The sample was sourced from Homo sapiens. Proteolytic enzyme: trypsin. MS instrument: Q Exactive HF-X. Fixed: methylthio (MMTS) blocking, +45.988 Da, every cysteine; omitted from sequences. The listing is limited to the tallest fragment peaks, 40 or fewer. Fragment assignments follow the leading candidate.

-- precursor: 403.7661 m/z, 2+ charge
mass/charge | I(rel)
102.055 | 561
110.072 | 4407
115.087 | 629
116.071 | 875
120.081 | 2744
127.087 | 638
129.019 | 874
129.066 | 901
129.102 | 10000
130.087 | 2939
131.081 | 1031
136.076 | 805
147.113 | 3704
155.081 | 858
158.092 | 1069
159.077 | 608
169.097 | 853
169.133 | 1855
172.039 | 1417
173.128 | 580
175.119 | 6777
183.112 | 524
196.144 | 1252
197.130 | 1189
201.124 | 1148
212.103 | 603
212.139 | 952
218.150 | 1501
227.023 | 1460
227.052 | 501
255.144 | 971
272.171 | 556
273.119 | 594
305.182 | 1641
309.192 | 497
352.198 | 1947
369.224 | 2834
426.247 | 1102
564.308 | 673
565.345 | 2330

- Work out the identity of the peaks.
  y(1)-NH3 at 158.092; y(1) at 175.119; y(2)-NH3 at 255.144; y(2) at 272.171; y(3)-NH3 at 352.198; y(3) at 369.224; y(5) at 565.345

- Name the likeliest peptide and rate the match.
  KIPVPPR
P(correct): 98%

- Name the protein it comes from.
  Eukaryotic translation initiation factor 2 subunit 3B (EIF2S3B, Q2VIR3), residues 242 to 248; number of other genes with the same peptide: 1.